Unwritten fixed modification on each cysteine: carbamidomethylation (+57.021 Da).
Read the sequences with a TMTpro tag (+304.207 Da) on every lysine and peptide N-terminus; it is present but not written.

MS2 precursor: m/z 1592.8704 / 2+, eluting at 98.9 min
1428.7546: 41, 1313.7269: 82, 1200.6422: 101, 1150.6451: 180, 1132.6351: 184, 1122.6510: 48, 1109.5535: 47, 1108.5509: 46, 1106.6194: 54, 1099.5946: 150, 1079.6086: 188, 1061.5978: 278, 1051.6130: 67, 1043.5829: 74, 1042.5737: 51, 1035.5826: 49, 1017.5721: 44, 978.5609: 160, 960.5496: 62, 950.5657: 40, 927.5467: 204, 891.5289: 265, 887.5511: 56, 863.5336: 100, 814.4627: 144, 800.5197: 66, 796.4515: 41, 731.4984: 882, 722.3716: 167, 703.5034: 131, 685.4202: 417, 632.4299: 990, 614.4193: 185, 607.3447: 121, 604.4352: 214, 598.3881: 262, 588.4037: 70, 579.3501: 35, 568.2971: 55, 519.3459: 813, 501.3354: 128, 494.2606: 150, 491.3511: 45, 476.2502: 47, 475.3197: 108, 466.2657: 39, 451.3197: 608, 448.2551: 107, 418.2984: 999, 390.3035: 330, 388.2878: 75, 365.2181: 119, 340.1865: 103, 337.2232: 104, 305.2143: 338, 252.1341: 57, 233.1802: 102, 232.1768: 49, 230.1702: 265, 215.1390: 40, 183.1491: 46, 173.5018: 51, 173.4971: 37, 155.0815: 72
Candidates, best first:
#1 LTLVCSTAPGPLELDLTGDLESFK	almost certain
Formula: C130[13C]14H236N28[15N]4O45S
Mass error: +0.9 ppm
Explained intensity: 84%
Bond coverage: 18 of 23
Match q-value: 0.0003
Measured neutral mass: 3183.726 Da
Assignments: 155.08 (internal PG), 215.14 (internal TL), 252.13 (internal PGP), 305.21 (cleaved tag), 340.19 (internal PLE), 365.22 (internal PGPL), 390.30 (a1), 418.30 (b1), 451.32 (y1), 491.35 (a2), 494.26 (internal PGPLE), 501.34 (b2-H2O), 519.35 (b2), 568.30 (internal PLELD), 598.39 (y2), 604.44 (a3), 607.34 (internal PGPLEL), 614.42 (b3-H2O), 632.43 (b3), 685.42 (y3), 703.50 (a4), 731.50 (b4), 796.45 (y4-H2O), 814.46 (y4), 863.53 (a5), 891.53 (b5), 927.55 (y5), 950.57 (a6), 960.55 (b6-H2O), 978.56 (b6), 1042.57 (y6), 1051.61 (a7), 1061.60 (b7-H2O), 1079.61 (b7), 1099.59 (y7), 1122.65 (a8), 1132.64 (b8-H2O), 1150.65 (b8), 1200.64 (y8), 1313.73 (y9), 1428.75 (y10)

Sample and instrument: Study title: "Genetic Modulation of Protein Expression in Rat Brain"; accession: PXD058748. Species of origin: Rattus norvegicus. Sample details: material: whole brain. Digest: trypsin. MS instrument: Orbitrap Fusion | fragmentation: HCD.